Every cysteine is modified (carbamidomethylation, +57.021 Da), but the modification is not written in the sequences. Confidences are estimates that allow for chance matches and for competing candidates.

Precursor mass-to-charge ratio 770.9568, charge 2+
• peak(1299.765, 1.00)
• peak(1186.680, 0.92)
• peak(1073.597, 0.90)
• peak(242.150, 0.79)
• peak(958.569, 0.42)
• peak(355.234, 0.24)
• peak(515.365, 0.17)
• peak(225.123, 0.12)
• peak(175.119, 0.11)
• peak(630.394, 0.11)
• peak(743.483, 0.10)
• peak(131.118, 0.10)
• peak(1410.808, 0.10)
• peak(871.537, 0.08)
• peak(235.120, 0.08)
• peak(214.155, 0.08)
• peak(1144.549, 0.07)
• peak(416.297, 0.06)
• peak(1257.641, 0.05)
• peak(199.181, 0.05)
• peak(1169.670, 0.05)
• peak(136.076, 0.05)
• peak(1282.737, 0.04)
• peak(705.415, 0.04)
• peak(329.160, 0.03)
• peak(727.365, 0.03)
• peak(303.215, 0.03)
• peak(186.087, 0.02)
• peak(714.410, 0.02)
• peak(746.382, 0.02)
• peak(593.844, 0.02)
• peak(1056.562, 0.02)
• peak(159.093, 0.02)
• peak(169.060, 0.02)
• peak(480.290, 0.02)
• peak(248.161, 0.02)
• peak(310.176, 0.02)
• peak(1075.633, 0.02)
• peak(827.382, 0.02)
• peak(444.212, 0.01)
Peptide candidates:
1) IQIIDSQIDVLKR (prob. 99%)
PTMs: none; Chemical formula: C68H121N19O21; Calculated mass: 1539.8984 Da; Explained intensity: 89%; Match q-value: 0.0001; Protein match: Prefoldin subunit 1 (LOC113495979, A0A7E5VR98); Position in protein: 27-39; Taxon: Trichoplusia ni; Observed mass: 1539.899 Da; Order taken from the database: none
Ions assigned: 175.119 (y1); 214.155 (a2); 225.123 (b2-NH3); 242.150 (b2); 303.215 (y2); 355.234 (b3); 416.297 (y3); 444.212 (int. IDSQ); 515.365 (y4); 593.844 (y10(2+)); 630.394 (y5); 705.415 (y12-H2O(2+)); 714.410 (y12(2+)); 743.483 (y6); 871.537 (y7); 958.569 (y8); 1056.562 (y9-NH3); 1073.597 (y9); 1186.680 (y10); 1282.737 (y11-NH3); 1299.765 (y11); 1410.808 (y12-NH3)

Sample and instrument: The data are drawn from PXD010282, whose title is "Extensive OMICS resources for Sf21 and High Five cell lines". The study's record names Spodoptera frugiperda and Trichoplusia ni. The enzyme used for digestion was trypsin. Note that fragments of known charge are reported as if singly charged.